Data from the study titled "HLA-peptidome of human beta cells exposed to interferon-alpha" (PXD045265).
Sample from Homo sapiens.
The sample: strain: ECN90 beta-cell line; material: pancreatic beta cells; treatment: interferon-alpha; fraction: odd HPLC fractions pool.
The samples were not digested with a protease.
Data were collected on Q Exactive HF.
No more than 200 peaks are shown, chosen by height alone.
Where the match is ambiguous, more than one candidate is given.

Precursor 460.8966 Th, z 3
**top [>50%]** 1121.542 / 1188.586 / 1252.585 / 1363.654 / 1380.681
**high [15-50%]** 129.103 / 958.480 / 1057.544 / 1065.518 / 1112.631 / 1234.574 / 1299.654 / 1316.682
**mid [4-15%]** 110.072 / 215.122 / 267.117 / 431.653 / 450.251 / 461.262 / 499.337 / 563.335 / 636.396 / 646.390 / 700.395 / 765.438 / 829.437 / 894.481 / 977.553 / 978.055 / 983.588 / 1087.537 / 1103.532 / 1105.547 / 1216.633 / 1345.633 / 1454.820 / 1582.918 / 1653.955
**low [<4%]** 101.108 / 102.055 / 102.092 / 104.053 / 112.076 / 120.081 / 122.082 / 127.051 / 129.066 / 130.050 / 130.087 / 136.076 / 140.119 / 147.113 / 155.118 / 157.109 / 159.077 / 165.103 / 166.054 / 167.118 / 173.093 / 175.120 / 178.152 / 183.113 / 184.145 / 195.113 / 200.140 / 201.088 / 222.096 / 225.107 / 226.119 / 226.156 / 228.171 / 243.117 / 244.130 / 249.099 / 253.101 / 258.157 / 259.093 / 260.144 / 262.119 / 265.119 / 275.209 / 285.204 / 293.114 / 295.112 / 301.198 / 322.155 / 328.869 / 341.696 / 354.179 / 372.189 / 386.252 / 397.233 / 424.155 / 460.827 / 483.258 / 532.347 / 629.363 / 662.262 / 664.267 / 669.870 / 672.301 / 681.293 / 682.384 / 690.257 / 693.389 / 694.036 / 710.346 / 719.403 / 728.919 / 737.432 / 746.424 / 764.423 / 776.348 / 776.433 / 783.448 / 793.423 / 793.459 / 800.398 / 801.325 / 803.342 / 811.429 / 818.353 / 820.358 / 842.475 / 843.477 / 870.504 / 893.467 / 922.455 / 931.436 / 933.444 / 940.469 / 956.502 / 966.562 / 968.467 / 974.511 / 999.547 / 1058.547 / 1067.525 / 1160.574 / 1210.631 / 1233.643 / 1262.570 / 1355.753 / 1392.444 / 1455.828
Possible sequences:
1. KMYEEHLKRM[Oxidation], secure, 99%
Formula: C59H97N17O17S2
Theoretical neutral mass: 1379.6690 Da
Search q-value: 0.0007
Species: Homo sapiens
Precursor neutral mass: 1379.668 Da
Stretches of unproven order: none
Explained peaks:
* 166.05 = y_1
* 322.16 = y_2
* 450.25 = y_3
* 563.34 = y_4
* 700.40 = y_5
* 829.44 = y_6
* 958.48 = y_7
* 1121.54 = y_8
* 1252.59 = y_9
* 260.14 = b_2
* 681.29 = b_5
* 818.35 = b_6
* 931.44 = b_7
* 258.16 = y_2-64
* 386.25 = y_3-64
* 499.34 = y_4-64
* 636.40 = y_5-64
* 765.44 = y_6-64
* 811.43 = y_6-18
* 894.48 = y_7-64
* 940.47 = y_7-18
* 1057.54 = y_8-64
* 1103.53 = y_8-18
* 1188.59 = y_9-64
* 1234.57 = y_9-18
* 243.12 = b_2-17
* 664.27 = b_5-17
* 801.33 = b_6-17
* 101.11 = a_1
* 1380.68 = p
* 424.16 = internal MYE
* 102.06 = immonium E
* 104.05 = immonium M
* 110.07 = immonium H
* 136.08 = immonium Y
* 1058.55 = y_8-64 isotope